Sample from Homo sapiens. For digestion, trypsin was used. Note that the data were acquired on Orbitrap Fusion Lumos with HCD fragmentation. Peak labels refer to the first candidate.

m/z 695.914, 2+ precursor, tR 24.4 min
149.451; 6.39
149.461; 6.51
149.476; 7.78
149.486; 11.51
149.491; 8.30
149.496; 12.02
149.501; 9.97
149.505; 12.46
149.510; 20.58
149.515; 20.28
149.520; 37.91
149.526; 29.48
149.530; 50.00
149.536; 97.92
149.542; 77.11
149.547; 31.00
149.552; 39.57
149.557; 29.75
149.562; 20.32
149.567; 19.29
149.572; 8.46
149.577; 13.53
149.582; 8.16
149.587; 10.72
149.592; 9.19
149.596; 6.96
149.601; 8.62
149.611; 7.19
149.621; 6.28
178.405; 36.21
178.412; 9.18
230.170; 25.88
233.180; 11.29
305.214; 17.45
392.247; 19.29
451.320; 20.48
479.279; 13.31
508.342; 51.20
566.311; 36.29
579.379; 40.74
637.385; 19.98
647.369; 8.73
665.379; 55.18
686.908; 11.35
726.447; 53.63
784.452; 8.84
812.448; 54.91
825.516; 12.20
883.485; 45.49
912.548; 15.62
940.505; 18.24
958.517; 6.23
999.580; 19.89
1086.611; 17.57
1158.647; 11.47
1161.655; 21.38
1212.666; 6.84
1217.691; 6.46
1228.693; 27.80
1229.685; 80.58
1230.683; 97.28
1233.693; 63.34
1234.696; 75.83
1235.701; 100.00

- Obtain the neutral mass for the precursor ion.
  1389.813 Da, found by subtracting 1.00728 from the m/z and multiplying the difference by 2.

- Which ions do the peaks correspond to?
  665.38	b4
812.45	b5
726.45	y4
508.34	y2
883.49	b6
579.38	y3
566.31	b3
451.32	y1
637.39	a4
999.58	y7
392.25	b1
940.51	b7
305.21	whole tag
912.55	y6
479.28	b2
825.52	y5
686.91	parent-H2O++
784.45	a5
647.37	b4-H2O

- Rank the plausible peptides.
  1. [TMTpro]-SSSVFAGK[TMTpro] (99%)

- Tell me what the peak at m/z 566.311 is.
  m/z 566.311, ion b3, the first 3 residues (SSS), charge 1+.

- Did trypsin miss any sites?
  No missed sites.

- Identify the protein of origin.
  Midasin (MDN1, Q9NU22), residues 1259 to 1266.